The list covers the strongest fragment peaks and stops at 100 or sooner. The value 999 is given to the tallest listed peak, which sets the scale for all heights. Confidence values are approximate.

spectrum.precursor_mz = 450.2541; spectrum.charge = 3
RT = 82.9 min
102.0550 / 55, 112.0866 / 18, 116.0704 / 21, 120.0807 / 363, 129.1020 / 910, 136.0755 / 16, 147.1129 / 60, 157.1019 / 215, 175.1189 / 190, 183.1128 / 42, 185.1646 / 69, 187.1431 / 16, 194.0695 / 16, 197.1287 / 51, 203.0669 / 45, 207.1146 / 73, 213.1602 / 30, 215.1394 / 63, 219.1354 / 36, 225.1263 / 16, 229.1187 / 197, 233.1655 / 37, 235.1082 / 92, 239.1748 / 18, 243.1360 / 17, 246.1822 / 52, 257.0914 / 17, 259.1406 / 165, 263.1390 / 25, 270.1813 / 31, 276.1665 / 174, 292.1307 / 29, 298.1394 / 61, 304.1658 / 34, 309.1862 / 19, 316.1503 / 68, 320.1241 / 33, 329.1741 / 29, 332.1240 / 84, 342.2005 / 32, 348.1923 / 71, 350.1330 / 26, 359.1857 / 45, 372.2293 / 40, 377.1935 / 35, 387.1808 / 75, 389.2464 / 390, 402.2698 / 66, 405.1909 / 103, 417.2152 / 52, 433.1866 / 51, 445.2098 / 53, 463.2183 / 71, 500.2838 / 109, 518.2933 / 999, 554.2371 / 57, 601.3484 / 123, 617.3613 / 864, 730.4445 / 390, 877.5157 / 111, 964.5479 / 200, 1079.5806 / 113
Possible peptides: {"GVLDSFLVEITR": "99%"}
Mods: none
Elemental formula: C61H101N15O19
Theoretical neutral mass: 1347.7398 Da
Matched intensity: 82%
Backbone bonds with an ion: 9 of 11
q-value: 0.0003
Observed mass: 1347.740 Da
Annotation: 518.2933: y4 | 129.1020: a2 | 617.3613: y5 | 389.2464: y3 | 730.4445: y6 | 120.0807: Imm-F | 964.5479: y8 | 229.1187: int(LD) | 175.1189: y1 | 276.1665: y2 | 259.1406: y2-NH3 | 1079.5806: y9 | 877.5157: y7 | 500.2838: y4-H2O | 235.1082: int(SF) | 332.1240: int(DSF-H2O) | 207.1146: int(SF-CO) | 348.1923: int(SFL) | 463.2183: int(LDSF) | 185.1646: int(VL-CO) | 316.1503: int(LDS) | 215.1394: int(IT) | 298.1394: int(LDS-H2O) | 102.0550: Imm-E | 197.1287: int(IT-H2O) | 203.0669: int(DS) | 372.2293: y3-NH3 | 342.2005: int(LVE) | 270.1813: b3 | 213.1602: int(VL) | 350.1330: int(DSF) | 309.1862: y5++ | 112.0866: Imm-R-NH3 | 243.1360: int(EI) | 187.1431: int(IT-CO)

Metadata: Protease used: trypsin.